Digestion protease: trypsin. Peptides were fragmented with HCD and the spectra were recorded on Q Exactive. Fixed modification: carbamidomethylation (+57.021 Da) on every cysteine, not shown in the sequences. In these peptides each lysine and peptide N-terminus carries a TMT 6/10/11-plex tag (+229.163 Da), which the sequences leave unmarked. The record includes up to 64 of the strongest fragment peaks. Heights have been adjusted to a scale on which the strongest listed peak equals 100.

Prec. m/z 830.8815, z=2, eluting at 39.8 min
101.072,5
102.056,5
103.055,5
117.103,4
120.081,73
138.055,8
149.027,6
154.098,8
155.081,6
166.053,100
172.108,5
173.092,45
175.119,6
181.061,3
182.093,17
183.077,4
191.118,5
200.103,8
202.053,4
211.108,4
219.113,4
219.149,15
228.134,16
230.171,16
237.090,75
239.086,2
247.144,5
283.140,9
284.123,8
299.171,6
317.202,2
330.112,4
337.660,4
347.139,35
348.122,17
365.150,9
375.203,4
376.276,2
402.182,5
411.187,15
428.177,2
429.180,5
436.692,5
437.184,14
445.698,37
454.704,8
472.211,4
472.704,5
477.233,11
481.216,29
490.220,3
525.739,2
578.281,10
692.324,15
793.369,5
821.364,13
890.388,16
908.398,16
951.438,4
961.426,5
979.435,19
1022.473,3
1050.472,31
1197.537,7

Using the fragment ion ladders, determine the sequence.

The precursor at m/z 830.8815 with charge 2+ has a neutral mass of 1659.748 Da.

The y ions, taken from the C-terminus, build up from water plus a proton (19.018):
y1 166.053: +147.035 = M(+15.99)
y2 237.090: +71.037 = A
y3 365.150: +128.060 = Q
Intact peptide (MH+) less the final y ion: 1295.61 = an open gap

Reading the b ions from the N-terminus, with a proton (1.007) as the start:
b1 317.202: +316.195 = S with the terminal +229.16
b2 477.233: +160.031 = C(+57.02)
b3 578.281: +101.048 = T
b4 692.324: +114.043 = N
b5 821.364: +129.040 = E
b6 908.398: +87.034 = S
b7 979.435: +71.037 = A
b8 1050.472: +71.037 = A
b9 1197.537: +147.065 = F

The complement of y 365.150 lies 99.08 from b 1197.537: V

Peptide match SCTNESAAFVQAM[+15.9949]; calc. mass 1659.744 Da.

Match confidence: very strong
Fragment assignments: 101.072 = Q immonium, 102.056 = E immonium, 120.081 = F immonium, 166.053 = y1, 172.108 = internal-QA-CO, 173.092 = y2-CH4SO, 191.118 = internal-AF-CO, 200.103 = internal-QA, 219.113 = internal-AF, 219.149 = internal-FV-CO, 228.134 = internal-VQ, 230.171 = tag ion, 237.090 = y2, 247.144 = internal-FV, 299.171 = internal-VQA, 317.202 = b1, 347.139 = y3-H2O, 348.122 = y3-NH3, 365.150 = y3, 375.203 = internal-FVQ, 477.233 = b2, 578.281 = b3, 692.324 = b4, 793.369 = a5, 821.364 = b5, 890.388 = b6-H2O, 908.398 = b6, 951.438 = a7, 961.426 = b7-H2O, 979.435 = b7, 1022.473 = a8, 1050.472 = b8, 1197.537 = b9